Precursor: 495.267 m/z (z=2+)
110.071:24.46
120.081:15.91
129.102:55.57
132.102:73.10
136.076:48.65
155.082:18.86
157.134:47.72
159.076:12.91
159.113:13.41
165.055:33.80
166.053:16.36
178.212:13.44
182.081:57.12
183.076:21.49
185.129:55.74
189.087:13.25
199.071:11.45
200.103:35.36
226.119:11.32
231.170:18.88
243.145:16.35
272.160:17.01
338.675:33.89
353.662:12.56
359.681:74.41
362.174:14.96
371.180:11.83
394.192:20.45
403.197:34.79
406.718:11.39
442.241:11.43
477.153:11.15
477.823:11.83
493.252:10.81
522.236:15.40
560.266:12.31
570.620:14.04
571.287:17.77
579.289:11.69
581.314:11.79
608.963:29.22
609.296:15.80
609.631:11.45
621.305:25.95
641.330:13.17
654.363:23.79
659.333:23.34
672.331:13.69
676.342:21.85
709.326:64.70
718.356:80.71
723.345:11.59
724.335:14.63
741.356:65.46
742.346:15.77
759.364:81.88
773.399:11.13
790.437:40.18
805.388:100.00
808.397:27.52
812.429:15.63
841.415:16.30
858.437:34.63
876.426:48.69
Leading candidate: AQNKETSVL
Estimated probability: 99%
Lower-ranked matches: -
PTMs: none | Molecular formula: C41H72N12O16 | Calculated monoisotopic mass: 988.5189 Da | Bonds covered: 6 of 8 | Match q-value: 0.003 | Source protein: STE20-like serine/threonine-protein kinase (SLK, Q9H2G2) | Location: 51-59 | Species: Homo sapiens | Order not fixed by the main ion series: A1-Q2, N3-K4
Peak labels: 759.364 is b7 | 132.102 is y1 | 741.356 is b7-H2O | 790.437 is y7 | 200.103 is b2 | 858.437 is b8 | 183.076 is b2-NH3 | 231.170 is y2 | 571.287 is b5 | 672.331 is b6 | 371.180 is b7-H2O++ | 442.241 is b4 | 773.399 is y7-NH3

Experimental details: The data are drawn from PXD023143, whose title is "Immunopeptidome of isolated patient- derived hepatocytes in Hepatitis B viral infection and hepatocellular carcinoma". The sample was taken from Homo sapiens. Recorded for this sample: extract: HLA-I bound peptides (immunoprecipitation). Which protease was used? None; the peptides were measured undigested. The spectra come from Orbitrap Fusion Lumos, and fragmentation was by HCD.